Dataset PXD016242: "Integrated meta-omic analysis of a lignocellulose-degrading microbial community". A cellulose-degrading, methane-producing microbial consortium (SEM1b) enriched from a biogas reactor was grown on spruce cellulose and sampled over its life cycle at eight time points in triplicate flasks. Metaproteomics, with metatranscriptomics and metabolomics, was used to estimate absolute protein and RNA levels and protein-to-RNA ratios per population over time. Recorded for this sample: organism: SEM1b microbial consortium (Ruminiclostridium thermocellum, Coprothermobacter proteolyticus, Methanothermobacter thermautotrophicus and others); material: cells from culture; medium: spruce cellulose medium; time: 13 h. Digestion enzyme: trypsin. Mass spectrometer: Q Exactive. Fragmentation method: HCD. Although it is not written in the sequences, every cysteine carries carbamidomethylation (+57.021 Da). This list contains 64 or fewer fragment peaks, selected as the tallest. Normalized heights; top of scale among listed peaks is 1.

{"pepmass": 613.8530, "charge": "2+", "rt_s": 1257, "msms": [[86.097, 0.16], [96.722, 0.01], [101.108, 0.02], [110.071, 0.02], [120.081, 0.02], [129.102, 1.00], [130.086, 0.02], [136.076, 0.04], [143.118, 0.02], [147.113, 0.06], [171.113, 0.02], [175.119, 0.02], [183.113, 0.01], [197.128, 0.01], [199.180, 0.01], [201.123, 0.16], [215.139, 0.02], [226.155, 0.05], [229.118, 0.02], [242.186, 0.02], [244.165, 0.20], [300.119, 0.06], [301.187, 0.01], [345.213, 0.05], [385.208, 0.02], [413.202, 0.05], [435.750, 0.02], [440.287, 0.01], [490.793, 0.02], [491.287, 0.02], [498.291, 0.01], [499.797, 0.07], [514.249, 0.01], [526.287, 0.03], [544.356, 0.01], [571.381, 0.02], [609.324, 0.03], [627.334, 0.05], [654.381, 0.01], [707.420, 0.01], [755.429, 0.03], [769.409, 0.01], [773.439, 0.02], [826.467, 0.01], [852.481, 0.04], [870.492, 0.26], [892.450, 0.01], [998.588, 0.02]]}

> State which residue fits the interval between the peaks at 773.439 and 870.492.
The residue mass of proline (P) is 97.053, which matches the gap of 97.053.

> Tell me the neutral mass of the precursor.
That works out to 1225.691 Da: (m/z − 1.00728) × 2.

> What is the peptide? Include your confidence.
DIKPSDILTPK [99%]

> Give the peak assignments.
y1 at 147.113, y2 at 244.165, y3 at 345.213, y5 at 571.381, y7 at 773.439, y8 at 870.492, y8^2 at 435.750, y9 at 998.588, y9^2 at 499.797, b2 at 229.118, b7 at 769.409, b7^2 at 385.208, y1-H2O at 129.102, y1-NH3 at 130.086, y2-H2O at 226.155, y4-H2O at 440.287, y7-H2O at 755.429, y8-H2O at 852.481, y9-H2O^2 at 490.793, y9-NH3^2 at 491.287, a2 at 201.123, internal-LT-H2O at 197.128, internal-LT at 215.139, internal-IK at 242.186, internal-PSD at 300.119, internal-PSDI at 413.202, internal-PSDIL at 526.287, internal-PSDILT at 627.334, imm L/I at 86.097, imm K at 101.108

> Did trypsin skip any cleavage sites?
Zero missed sites.

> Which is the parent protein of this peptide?
Dihydroxy-acid dehydratase (ilvD, A3DIY3, Acetivibrio thermocellus), residues 242 to 252.

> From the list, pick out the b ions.
b2 and b7.